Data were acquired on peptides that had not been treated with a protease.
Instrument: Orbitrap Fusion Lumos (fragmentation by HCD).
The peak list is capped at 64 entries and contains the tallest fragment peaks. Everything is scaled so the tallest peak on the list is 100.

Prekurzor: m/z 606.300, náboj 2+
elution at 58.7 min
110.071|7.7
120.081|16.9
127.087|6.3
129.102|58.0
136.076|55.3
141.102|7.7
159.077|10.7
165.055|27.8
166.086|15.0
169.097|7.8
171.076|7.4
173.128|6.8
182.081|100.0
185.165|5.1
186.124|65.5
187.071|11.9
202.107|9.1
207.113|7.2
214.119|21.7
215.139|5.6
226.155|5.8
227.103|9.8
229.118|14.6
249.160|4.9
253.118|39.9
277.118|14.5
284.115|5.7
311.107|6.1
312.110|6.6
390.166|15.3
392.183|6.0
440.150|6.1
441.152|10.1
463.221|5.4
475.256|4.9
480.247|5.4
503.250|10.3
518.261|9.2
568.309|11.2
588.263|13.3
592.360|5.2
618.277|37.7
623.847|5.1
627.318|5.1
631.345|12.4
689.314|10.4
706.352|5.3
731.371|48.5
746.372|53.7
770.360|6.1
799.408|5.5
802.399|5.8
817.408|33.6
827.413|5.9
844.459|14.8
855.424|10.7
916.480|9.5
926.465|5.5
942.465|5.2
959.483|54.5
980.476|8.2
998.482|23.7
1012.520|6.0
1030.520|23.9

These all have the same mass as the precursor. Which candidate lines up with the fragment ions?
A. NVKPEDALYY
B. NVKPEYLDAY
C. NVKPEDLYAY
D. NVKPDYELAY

The answer is NVKPEYLDAY, option B. The matched b and y ions number 5 for A, 10 for B, 8 for C and 7 for D.

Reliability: 0.99
Ion assignments: imm(Y) = 136.08; int. DA-28 = 159.08; y1 = 182.08; a2 = 186.12; int. DA = 187.07; b2 = 214.12; int. KP = 226.16; int. PE = 227.10; int. LD = 229.12; y2 = 253.12; int. PEY = 390.17; int. YLD = 392.18; y4-18 = 463.22; b8^2+ = 480.25; int. PEYL = 503.25; int. KPEY = 518.26; b5 = 568.31; int. PEYLD = 618.28; int. PEYLDA = 689.31; b6 = 731.37; b7 = 844.46; b8-17 = 942.47; b8 = 959.48; y8-18 = 980.48; y8 = 998.48; b9 = 1030.52